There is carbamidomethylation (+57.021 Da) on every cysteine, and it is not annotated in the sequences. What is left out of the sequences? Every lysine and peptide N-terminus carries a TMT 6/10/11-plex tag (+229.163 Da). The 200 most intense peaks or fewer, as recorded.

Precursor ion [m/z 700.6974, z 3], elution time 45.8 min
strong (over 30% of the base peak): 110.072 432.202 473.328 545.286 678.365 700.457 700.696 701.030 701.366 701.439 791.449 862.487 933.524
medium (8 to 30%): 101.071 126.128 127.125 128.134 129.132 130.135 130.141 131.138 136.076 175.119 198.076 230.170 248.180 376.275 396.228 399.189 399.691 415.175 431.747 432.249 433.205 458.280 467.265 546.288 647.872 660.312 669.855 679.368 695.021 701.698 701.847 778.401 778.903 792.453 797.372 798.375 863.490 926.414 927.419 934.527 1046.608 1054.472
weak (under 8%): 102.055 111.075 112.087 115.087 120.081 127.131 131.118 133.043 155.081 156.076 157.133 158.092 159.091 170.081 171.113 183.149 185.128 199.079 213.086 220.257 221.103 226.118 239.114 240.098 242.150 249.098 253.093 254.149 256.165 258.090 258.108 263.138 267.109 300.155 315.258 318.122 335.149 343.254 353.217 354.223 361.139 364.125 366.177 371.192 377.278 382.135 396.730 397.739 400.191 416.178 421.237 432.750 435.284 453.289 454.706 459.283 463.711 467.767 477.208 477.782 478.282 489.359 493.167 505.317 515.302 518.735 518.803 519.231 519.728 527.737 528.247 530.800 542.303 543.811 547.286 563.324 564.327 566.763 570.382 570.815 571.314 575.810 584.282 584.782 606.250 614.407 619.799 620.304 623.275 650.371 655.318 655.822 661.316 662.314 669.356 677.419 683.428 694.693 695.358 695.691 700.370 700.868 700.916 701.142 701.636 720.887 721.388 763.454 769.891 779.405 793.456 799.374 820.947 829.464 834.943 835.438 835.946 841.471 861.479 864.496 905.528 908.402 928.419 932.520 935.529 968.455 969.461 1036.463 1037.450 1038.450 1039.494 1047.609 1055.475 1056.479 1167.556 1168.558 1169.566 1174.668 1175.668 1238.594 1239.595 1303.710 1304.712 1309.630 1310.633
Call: LDGYLAALQEHDIPCR, 0.99
Molecular formula: C89[13C]4H147N24[15N]O28S; Error: +1.5 ppm; Intensity explained: 72%; Cleavages seen: 15 of 15; Protein's organism: Oceanidesulfovibrio marinus; Measured neutral mass: 2099.070 Da
Fragment assignments:
175.119,y1
335.149,y2
432.202,y3
545.286,y4
660.312,y5
797.372,y6
399.189,y6++
926.414,y7
463.711,y7++
1054.472,y8
527.737,y8++
1167.556,y9
584.282,y9++
1238.594,y10
619.799,y10++
1309.630,y11
655.318,y11++
343.254,b1
458.280,b2
515.302,b3
678.365,b4
791.449,b5
862.487,b6
933.524,b7
1046.608,b8
1174.668,b9
1303.710,b10
720.887,b11++
778.401,b12++
834.943,b13++
158.092,y1-NH3
318.122,y2-NH3
415.175,y3-NH3
908.402,y7-H2O
454.706,y7-H2O++
1036.463,y8-H2O
1037.450,y8-NH3
518.735,y8-H2O++
519.231,y8-NH3++
769.891,b12-NH3++
315.258,a1
650.371,a4
763.454,a5
905.528,a7
694.693,prec-H2O+++
695.021,prec-NH3+++
700.696,prec+++
157.133,int. LA-CO
185.128,int. LA
239.114,int. EH-CO
240.098,int. QE-H2O
242.150,int. LQ
249.098,int. EH-H2O
253.093,int. HD
256.165,int. LAA
258.090,int. PC
258.108,int. QE
267.109,int. EH
364.125,int. EHD-H2O
366.177,int. HDI
371.192,int. LQE
382.135,int. EHD
101.071,immonium Q
102.055,immonium E
110.072,immonium H
112.087,immonium R-NH3
133.043,immonium C(cam)
136.076,immonium Y
230.170,intact tag
126.128,reporter ion
127.125,reporter ion
127.131,reporter ion
128.134,reporter ion
129.132,reporter ion
130.135,reporter ion
130.141,reporter ion
131.138,reporter ion
111.075,immonium H iso1
399.691,y6++ iso1
400.191,y6++ iso2
416.178,y3-NH3 iso1
433.205,y3 iso1
459.283,b2 iso1
519.728,y8-NH3++ iso1
546.288,y4 iso1
584.782,y9++ iso1
620.304,y10++ iso1
655.822,y11++ iso1
661.316,y5 iso1
662.314,y5 iso2
679.368,b4 iso1
695.358,prec-NH3+++ iso1
695.691,prec-NH3+++ iso2
701.030,prec+++ iso1
701.366,prec+++ iso2
701.698,prec+++ iso3
721.388,b11++ iso1
778.903,b12++ iso1
779.405,b12++ iso2
792.453,b5 iso1
793.456,b5 iso2
798.375,y6 iso1
799.374,y6 iso2
835.438,b13++ iso1
835.946,b13++ iso2
863.490,b6 iso1
864.496,b6 iso2
927.419,y7 iso1
928.419,y7 iso2
934.527,b7 iso1
935.529,b7 iso2
1038.450,y8-NH3 iso1
1047.609,b8 iso1
1055.475,y8 iso1
1056.479,y8 iso2
1168.558,y9 iso1
1169.566,y9 iso2
1175.668,b9 iso1
1239.595,y10 iso1
1304.712,b10 iso1
1310.633,y11 iso1

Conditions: The sample originates from Oceanidesulfovibrio marinus. Sample details: run type: fraction series; strain: CS1; material: cells. Cleavage enzyme: trypsin. Instrument = Q Exactive Plus; fragmentation = HCD.